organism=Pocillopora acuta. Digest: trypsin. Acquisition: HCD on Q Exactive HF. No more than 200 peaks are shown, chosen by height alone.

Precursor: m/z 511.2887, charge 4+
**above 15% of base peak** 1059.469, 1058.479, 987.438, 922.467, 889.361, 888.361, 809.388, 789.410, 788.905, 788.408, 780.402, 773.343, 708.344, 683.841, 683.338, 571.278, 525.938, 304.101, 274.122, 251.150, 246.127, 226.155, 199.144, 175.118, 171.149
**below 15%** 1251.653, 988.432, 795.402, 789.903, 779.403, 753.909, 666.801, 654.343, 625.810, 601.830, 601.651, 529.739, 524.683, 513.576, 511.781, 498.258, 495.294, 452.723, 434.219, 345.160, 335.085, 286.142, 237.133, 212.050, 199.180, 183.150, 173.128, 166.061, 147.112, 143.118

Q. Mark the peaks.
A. 175.118 [y1 +R], 434.219 [y3 +MQ], 571.278 [y4 +H], 286.142 [y4++], 708.344 [y5 +H], 809.388 [y6 +T], 922.467 [y7 +I], 683.338 [y11++], 788.408 [y13++ +PI], 525.938 [y13+++], 779.403 [y13-H2O++], 654.343 [internal PIDTQV], 683.841 [y11++ isotope], 788.905 [y13++ isotope], 789.410 [y13++ 2nd isotope]

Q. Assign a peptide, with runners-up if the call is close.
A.
1. IKPKPIDTQVITHHMQR (0.99)